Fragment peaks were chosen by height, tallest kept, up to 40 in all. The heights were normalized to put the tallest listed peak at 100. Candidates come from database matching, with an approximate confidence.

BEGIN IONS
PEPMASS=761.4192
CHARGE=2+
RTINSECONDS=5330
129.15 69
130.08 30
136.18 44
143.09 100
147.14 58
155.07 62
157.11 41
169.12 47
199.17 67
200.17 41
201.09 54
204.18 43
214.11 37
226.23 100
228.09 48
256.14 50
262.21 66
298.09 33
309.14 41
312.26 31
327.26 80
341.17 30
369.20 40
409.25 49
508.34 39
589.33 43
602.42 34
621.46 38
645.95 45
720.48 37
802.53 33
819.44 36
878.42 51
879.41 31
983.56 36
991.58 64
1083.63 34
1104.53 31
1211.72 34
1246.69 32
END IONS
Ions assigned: y1 (147.14), y2 (262.21), y3 (409.25), y4 (508.34), y5 (621.46), y6 (720.48), y7 (819.44), y9 (1083.63), y11 (1211.72), b2 (143.09), b3 (214.11), b9 (802.53), y1-18 (129.15), Y immonium (136.18)
Sequences that fit:
1. AAAPGATYVVLVFDK 99%
Chemical formula: C72H112N16O20; Calculated mass: 1520.8239 Da; Residues whose order the peaks leave open: G5-A6, T7-Y8

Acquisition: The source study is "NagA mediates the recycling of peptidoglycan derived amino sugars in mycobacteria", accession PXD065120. Source organism: Mycolicibacterium smegmatis. Sample details: material: whole cells; medium: Middlebrook 7H9; time: mid-exponential phase (OD600 0.8); genotype: wild type. The protease here was trypsin. Spectrometer: Orbitrap Fusion. MS2 resolution: low (0.5 m/z tolerance).